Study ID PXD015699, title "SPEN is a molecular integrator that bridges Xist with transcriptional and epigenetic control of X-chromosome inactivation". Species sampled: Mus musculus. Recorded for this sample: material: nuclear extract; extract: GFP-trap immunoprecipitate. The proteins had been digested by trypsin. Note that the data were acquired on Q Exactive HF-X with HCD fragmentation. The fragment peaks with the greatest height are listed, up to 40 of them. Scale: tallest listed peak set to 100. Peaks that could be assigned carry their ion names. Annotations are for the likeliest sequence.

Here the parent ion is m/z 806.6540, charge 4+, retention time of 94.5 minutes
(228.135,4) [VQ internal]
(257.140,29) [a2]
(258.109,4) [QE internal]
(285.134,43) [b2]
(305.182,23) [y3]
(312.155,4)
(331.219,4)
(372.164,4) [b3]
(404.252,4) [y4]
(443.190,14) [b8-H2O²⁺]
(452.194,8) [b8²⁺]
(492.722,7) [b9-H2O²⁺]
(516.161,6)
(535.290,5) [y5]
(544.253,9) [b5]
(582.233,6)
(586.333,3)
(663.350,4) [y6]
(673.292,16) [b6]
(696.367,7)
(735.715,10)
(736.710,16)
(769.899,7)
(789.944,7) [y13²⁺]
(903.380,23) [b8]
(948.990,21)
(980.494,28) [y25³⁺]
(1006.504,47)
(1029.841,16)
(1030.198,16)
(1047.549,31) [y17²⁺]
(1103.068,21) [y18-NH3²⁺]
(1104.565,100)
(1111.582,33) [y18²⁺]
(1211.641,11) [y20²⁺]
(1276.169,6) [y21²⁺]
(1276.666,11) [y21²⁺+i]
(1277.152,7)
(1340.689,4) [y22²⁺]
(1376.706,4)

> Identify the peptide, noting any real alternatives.
HFSTAEETVQEEEKEIYRQLLQMVTGK - 99%